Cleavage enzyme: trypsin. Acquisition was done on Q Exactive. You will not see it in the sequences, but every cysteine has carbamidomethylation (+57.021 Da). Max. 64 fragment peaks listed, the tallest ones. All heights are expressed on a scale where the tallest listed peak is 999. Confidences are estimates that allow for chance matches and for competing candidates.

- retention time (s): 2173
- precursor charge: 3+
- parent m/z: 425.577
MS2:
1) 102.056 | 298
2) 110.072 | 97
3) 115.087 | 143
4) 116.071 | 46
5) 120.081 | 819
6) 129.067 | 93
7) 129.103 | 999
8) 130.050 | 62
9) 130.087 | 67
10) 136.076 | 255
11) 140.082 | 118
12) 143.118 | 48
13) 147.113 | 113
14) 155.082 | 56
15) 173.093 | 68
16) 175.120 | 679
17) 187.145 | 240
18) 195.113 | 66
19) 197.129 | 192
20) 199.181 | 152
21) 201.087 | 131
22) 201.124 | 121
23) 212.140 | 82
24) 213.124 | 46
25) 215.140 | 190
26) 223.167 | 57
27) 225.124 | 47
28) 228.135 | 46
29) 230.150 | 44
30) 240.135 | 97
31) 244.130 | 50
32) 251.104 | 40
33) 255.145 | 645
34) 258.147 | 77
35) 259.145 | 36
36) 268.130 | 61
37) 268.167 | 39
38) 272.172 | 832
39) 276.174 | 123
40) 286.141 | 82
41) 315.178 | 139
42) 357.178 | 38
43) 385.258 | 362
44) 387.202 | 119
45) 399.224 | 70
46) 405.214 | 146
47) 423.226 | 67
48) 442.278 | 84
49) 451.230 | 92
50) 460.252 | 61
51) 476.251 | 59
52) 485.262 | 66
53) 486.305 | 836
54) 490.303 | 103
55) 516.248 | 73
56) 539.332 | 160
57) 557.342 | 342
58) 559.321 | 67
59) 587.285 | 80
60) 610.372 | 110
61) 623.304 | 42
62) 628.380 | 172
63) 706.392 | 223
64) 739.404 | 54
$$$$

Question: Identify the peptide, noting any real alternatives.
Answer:
#1 FKEIEAATLPR (almost certain, 99%)

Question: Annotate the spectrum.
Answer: 175.120 is y1, 272.172 is y2, 385.258 is y3, 486.305 is y4, 557.342 is y5, 628.380 is y6, 276.174 is b2, 405.214 is b3, 255.145 is y2-17, 539.332 is y5-18, 610.372 is y6-18, 259.145 is b2-17, 387.202 is b3-18, 155.082 is internal AT-18, 173.093 is internal AT, 187.145 is internal TL-28, 197.129 is internal TL-18, 201.087 is internal EA, 215.140 is internal TL, 230.150 is internal KE-28, 240.135 is internal KE-18, 244.130 is internal AAT, 258.147 is internal KE, 102.056 is immonium E, 120.081 is immonium F